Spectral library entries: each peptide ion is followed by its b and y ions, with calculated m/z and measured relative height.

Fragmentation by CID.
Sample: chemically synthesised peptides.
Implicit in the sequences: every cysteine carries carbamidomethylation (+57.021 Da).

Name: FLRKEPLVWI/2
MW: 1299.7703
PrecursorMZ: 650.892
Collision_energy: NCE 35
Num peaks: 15
261.160 2 b2
318.181 28 y2
417.250 5 y3
442.766 4 y7^2+
492.305 34 b8^2+
520.816 3 y8^2+
545.356 7 b4
577.358 17 y9^2+
585.345 84 b9^2+
627.386 17 y5
674.398 20 b5
771.451 1 b6
884.524 20 y7
983.604 100 b8
1040.625 2 y8

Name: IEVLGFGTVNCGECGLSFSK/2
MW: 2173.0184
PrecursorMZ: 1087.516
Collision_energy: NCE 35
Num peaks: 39
342.202 6 b3
381.213 7 y3
455.286 3 b4
468.245 20 y4
512.308 4 b5
572.742 3 y10^2+
581.329 7 y5
629.763 5 y11^2+
638.351 11 y6
659.376 11 b6
679.297 3 y12^2+
716.398 7 b7
729.821 5 y13^2+
758.332 5 y14^2+
798.381 24 y7
817.445 13 b8
831.866 9 y15^2+
860.377 29 y16^2+
916.514 46 b9
927.424 10 y8
966.453 36 y18^2+
984.445 28 y9
1030.557 15 b10
1144.476 29 y10
1190.587 10 b11
1247.609 3 b12
1258.519 100 y11
1357.588 26 y12
1376.651 8 b13
1458.635 22 y13
1515.657 77 y14
1536.682 6 b14
1593.704 4 b15
1662.725 16 y15
1706.788 15 b16
1719.746 33 y16
1793.820 7 b17
1832.831 2 y17
1940.888 6 b18

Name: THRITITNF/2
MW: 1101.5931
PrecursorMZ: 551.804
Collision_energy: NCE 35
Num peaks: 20
166.086 3 y1
239.114 12 b2
280.129 21 y2
305.177 2 b5^2+
361.719 9 b6^2+
381.177 30 y3
395.215 17 b3
412.243 12 b7^2+
432.751 1 y7^2+
469.264 100 b8^2+
494.261 12 y4
501.280 10 y8^2+
508.299 20 b4
595.309 6 y5
609.347 26 b5
708.393 7 y6
722.431 78 b6
823.478 33 b7
864.494 24 y7
937.521 7 b8

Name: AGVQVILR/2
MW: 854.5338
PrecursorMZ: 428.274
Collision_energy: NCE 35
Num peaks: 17
129.066 3 b2
175.119 36 y1
228.134 45 b3
250.681 2 y4^2+
288.203 45 y2
314.711 27 y5^2+
356.193 43 b4
364.245 59 y6^2+
392.756 12 y7^2+
401.287 85 y3
455.261 41 b5
500.355 91 y4
568.345 26 b6
628.414 100 y5
681.429 27 b7
727.482 5 y6
784.504 4 y7

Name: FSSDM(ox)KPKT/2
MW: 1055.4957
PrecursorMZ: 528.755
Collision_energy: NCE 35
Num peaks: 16
235.108 27 b2
248.160 7 y2
310.675 10 y5^2+
345.213 23 y3
368.189 3 y6^2+
411.705 47 y7^2+
437.167 37 b4
455.221 50 y8^2+
469.226 100 b8^2+
473.308 17 y4
584.202 7 b5
620.344 30 y5
712.297 33 b6
735.371 23 y6
822.403 30 y7
909.435 10 y8

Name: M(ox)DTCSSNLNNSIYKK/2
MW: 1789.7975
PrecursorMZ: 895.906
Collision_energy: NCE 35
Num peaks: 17
364.117 3 b3
438.271 11 y3
551.355 5 y4
638.387 8 y5
714.351 11 y12^2+
752.430 8 y6
764.875 100 y13^2+
812.255 3 b7
822.388 5 y14^2+
866.473 24 y7
925.339 5 b8
979.557 13 y8
1093.600 11 y9
1180.632 13 y10
1267.664 18 y11
1353.541 3 b12
1427.695 8 y12

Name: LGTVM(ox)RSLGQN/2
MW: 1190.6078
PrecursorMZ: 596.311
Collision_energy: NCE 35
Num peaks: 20
261.119 6 y2
272.160 5 b3
318.141 16 y3
371.229 3 b4
411.200 3 y7^2+
431.225 10 y4
437.744 6 b8^2+
460.735 10 y8^2+
466.255 11 b9^2+
511.258 15 y9^2+
518.257 18 y5
530.284 98 b10^2+
539.769 18 y10^2+
674.358 35 y6
761.397 21 b7
821.393 34 y7
874.482 100 b8
920.462 11 y8
931.503 19 b9
1059.562 8 b10

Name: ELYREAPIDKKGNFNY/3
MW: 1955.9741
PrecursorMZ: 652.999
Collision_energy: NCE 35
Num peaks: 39
243.134 4 b2
296.124 5 y2
346.174 1 b5^2+
371.680 4 y6^2+
381.693 8 b6^2+
406.197 3 b3
430.219 38 b7^2+
435.727 60 y7^2+
443.193 3 y3
486.761 5 b8^2+
493.241 9 y8^2+
544.275 26 b9^2+
549.783 4 y9^2+
557.235 5 y4
562.298 34 b4
598.309 100 y10^2+
608.322 8 b10^2+
614.257 8 y5
633.828 84 y11^2+
672.370 22 b11^2+
691.341 44 b5
698.349 3 y12^2+
700.880 6 b12^2+
742.352 19 y6
757.902 26 b13^2+
762.378 95 b6
776.399 4 y13^2+
831.436 95 b14^2+
857.931 16 y14^2+
859.431 3 b7
870.447 23 y7
888.457 83 b15^2+
914.473 3 y15^2+
972.515 21 b8
985.474 29 y8
1087.542 64 b9
1098.558 5 y9
1195.611 6 y10
1215.637 3 b10

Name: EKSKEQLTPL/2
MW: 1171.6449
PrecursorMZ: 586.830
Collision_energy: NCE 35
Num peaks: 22
229.155 89 y2
258.145 18 b2
301.661 2 b5^2+
330.202 15 y3
345.177 3 b3
414.745 3 y7^2+
422.232 5 b7^2+
443.286 3 y4
458.261 6 y8^2+
472.756 46 b8^2+
473.272 23 b4
521.282 28 b9^2+
522.308 31 y9^2+
571.345 23 y5
602.314 5 b5
700.388 17 y6
730.373 8 b6
828.483 5 y7
843.457 15 b7
915.515 17 y8
944.505 100 b8
1041.557 3 b9

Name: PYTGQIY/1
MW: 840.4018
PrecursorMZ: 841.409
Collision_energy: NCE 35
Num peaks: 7
261.123 2 b2
362.171 7 b3
419.193 3 b4
547.251 38 b5
581.293 8 y5
660.335 100 b6
744.356 2 y6

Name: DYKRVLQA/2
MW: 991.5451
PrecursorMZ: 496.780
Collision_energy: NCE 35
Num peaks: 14
218.114 3 y2
279.098 2 b2
331.198 2 y3
357.735 9 y6^2+
388.227 2 b6^2+
407.193 1 b3
430.266 12 y4
439.266 100 y7^2+
452.256 6 b7^2+
563.294 3 b4
586.367 11 y5
662.362 4 b5
714.462 10 y6
775.446 13 b6